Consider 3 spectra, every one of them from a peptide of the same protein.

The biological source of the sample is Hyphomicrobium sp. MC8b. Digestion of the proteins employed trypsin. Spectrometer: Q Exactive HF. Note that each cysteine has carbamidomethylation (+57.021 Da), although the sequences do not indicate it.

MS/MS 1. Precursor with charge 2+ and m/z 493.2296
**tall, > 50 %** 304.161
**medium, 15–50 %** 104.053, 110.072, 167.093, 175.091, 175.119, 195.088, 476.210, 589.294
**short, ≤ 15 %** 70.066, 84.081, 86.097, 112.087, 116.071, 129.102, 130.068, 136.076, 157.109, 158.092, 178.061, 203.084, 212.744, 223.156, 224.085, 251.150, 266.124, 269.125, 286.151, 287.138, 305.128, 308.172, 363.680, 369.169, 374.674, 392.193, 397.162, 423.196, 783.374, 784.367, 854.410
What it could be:
1. MAGHLGDER | confident
What each peak is: {"86.097": "L/I immonium", "104.053": "M immonium", "110.072": "H immonium", "112.087": "R-NH3 immonium", "157.109": "y1-H2O", "158.092": "y1-NH3", "167.093": "int(GH-CO)", "175.091": "a2", "175.119": "y1", "195.088": "int(GH)", "203.084": "b2", "223.156": "int(HL-CO)", "251.150": "int(HL)", "266.124": "int(AGH)", "286.151": "y2-H2O", "287.138": "y2-NH3", "304.161": "y2", "308.172": "int(GHL)", "363.680": "y6++", "369.169": "a4", "392.193": "y7++", "397.162": "b4", "423.196": "int(HLGD)", "476.210": "y4", "589.294": "y5", "783.374": "y7", "854.410": "y8"}

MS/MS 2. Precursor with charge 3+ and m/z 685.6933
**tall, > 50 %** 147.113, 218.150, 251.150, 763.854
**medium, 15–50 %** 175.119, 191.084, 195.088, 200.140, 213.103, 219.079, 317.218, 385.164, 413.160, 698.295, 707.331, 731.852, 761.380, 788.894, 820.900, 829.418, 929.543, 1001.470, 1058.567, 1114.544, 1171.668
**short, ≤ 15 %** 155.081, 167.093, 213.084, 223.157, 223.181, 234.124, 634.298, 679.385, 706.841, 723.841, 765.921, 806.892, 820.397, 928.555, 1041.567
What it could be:
1. M[Oxidation]AGHLGDERVTTQNLVVAK | confident
What each peak is: {"147.113": "y1", "155.081": "b2-CH4SO", "191.084": "a2", "200.140": "y2-H2O", "218.150": "y2", "219.079": "b2", "317.218": "y3", "385.164": "a4", "413.160": "b4", "634.298": "b7-CH4SO", "698.295": "b7", "763.854": "b14++", "820.397": "b15++"}

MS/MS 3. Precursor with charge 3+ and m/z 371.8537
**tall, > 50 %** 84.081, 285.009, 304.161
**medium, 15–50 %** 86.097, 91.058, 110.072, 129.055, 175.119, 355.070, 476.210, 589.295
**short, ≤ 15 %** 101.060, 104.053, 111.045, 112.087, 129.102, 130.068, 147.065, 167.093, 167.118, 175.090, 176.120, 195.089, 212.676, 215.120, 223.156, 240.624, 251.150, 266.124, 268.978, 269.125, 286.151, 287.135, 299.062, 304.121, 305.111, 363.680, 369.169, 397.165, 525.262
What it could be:
1. KMAGHLGDER | confident
What each peak is: {"84.081": "K-NH3 immonium", "86.097": "L/I immonium", "104.053": "M immonium", "110.072": "H immonium", "112.087": "R-NH3 immonium", "175.119": "y1", "266.124": "int(AGH)", "286.151": "y2-H2O", "287.135": "y2-NH3", "304.161": "y2", "363.680": "y6++", "397.165": "int(MAGH)", "476.210": "y4", "525.262": "b5", "589.295": "y5"}

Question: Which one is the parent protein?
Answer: Large ribosomal subunit protein uL3 (rplC, N0B3W3, Hyphomicrobium denitrificans).

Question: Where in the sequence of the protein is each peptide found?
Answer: KMAGHLGDER (161-170), MAGHLGDER (162-170), MAGHLGDERVTTQNLVVAK (162-180).

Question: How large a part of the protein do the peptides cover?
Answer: 9% (20 of 233 residues).